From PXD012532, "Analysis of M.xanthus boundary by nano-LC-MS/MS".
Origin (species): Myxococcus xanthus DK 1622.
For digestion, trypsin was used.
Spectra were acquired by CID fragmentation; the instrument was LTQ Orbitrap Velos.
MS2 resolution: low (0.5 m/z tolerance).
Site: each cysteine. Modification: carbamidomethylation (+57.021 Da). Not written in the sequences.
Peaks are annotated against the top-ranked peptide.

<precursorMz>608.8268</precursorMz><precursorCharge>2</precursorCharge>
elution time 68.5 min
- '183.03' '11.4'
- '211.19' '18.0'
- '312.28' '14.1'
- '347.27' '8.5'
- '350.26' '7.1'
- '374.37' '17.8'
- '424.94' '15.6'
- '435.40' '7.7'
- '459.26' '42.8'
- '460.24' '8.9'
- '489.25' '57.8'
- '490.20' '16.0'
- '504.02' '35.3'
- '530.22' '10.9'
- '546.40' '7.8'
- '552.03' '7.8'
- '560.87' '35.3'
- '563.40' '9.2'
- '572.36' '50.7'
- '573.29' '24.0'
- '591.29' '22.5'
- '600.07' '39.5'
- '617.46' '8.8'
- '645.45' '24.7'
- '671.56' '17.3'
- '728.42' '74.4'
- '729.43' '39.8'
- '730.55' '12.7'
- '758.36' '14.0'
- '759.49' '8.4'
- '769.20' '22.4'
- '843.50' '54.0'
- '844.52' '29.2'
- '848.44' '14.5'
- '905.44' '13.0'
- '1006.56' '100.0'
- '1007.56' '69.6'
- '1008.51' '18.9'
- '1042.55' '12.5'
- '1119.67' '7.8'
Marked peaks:
b2 211.19
y2 312.28
b3 374.37
y3 459.26
y3 iso1 460.24
b4 489.25
b4 iso1 490.20
y8++ 504.02
b5 546.40
y4 572.36
y4 iso1 573.29
p-H2O++ 600.07
b6 645.45
y5 671.56
y6 728.42
y6 iso1 729.43
b7 758.36
b7 iso1 759.49
y7 843.50
y7 iso1 844.52
b8 905.44
y8 1006.56
y8 iso1 1007.56
b9 1042.55
y9 1119.67
Hits:
1) PLYDGVIFHR, probability 0.99
PTMs: none
Formula: C58H85N15O14
Precursor mass error: -0.8 ppm
Share of listed intensity explained: 79%
Protein match: Peptidyl-prolyl cis-trans isomerase (MXAN_1176, Q1DD37)
Location: 123-132